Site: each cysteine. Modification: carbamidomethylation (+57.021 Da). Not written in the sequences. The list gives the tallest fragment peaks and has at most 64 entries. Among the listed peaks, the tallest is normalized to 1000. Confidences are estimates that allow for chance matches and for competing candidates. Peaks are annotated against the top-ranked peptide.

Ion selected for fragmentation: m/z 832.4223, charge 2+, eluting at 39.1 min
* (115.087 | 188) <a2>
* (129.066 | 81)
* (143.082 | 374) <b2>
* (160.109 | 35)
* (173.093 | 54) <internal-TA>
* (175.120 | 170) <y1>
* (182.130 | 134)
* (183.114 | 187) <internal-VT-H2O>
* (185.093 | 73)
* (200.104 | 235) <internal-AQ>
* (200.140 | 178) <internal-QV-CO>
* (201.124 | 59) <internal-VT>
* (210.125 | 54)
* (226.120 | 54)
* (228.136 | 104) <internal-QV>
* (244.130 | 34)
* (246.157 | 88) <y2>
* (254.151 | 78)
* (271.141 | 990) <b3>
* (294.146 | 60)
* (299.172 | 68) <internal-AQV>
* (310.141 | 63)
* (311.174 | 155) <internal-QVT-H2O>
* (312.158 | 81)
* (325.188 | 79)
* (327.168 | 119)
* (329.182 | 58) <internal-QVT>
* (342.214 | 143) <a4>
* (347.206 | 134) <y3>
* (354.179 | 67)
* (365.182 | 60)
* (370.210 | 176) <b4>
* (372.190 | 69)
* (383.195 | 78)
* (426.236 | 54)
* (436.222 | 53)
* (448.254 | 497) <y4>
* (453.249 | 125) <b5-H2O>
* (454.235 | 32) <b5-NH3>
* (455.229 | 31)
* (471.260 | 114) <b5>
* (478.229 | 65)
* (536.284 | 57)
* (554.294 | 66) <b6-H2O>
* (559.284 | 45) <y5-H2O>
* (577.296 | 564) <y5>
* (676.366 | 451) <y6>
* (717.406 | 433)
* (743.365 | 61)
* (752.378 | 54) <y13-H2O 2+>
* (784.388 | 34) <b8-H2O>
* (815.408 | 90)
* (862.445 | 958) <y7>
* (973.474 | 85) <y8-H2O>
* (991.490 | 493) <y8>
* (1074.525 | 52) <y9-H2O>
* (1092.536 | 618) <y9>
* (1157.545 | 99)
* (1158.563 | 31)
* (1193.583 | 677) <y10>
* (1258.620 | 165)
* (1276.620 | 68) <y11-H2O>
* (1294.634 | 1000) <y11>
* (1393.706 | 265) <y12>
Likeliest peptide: AAQVTTTEWVETTAR [99%]
Elemental formula: C71H114N20O26
Mass error: +5.2 ppm
Share of listed intensity explained: 80%
Cleavages seen: 13 of 14
Protein match: Melanocyte protein PMEL (PMEL, P40967)
Neutral mass: 1662.830 Da
Residues whose order the peaks leave open: none

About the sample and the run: Biological source: Homo sapiens. The spectra were recorded with HCD fragmentation.